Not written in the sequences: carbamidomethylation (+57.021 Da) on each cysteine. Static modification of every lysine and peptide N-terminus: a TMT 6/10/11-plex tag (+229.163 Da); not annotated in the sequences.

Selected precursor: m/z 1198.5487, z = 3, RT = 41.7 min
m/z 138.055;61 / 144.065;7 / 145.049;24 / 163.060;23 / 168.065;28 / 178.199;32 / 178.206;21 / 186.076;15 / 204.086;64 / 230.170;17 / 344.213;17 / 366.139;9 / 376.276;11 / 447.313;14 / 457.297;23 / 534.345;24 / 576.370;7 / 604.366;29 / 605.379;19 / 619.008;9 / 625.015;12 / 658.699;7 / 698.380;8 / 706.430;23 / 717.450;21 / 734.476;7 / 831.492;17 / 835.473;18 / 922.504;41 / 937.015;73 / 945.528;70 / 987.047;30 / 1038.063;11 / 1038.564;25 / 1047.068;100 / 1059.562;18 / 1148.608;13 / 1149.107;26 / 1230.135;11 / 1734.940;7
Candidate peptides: {"NLFLN[+1702.5813]HSETASAK selected as M+1": 0.90}
Modifications: an N-glycan of composition HexNAc2Hex8 on N5
Source protein: Haptoglobin (Hp, Q61646)
Observed mass: 3592.624 Da (M+1 peak)
Residues the ladder does not order: none
Fragment assignments: 138.06: HexNAc fragment oxonium | 144.07: HexNAc fragment oxonium | 168.07: HexNAc-2H2O oxonium | 186.08: HexNAc-H2O oxonium | 204.09: HexNAc oxonium | 230.17: intact tag | 344.21: b1 | 366.14: HexHexNAc oxonium | 376.28: y1 | 447.31: y2 | 457.30: b2 | 534.35: y3 | 576.37: a3 | 604.37: b3 | 605.38: y4 | 698.38: Y1³⁺ | 706.43: y5 | 717.45: b4 | 831.49: b5 | 835.47: y6 | 922.50: y7 | 945.53: Y0²⁺ | 1038.56: b7-NH3 | 1047.07: Y1²⁺ | 1059.56: y8 | 1148.61: Y2²⁺ | 1149.11: Y2²⁺ iso1

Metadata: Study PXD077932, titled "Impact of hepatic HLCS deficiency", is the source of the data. Organism(s): Mus musculus. The sample: run type: fraction series; material: liver; genotype: Hlcs floxed; time: 24 h fasted; tmt mix: eGFP-injected control and iCre-injected Hlcs liver knockout; fraction: 6. Protein digestion was performed with trypsin. Setup: Orbitrap Fusion Lumos, HCD.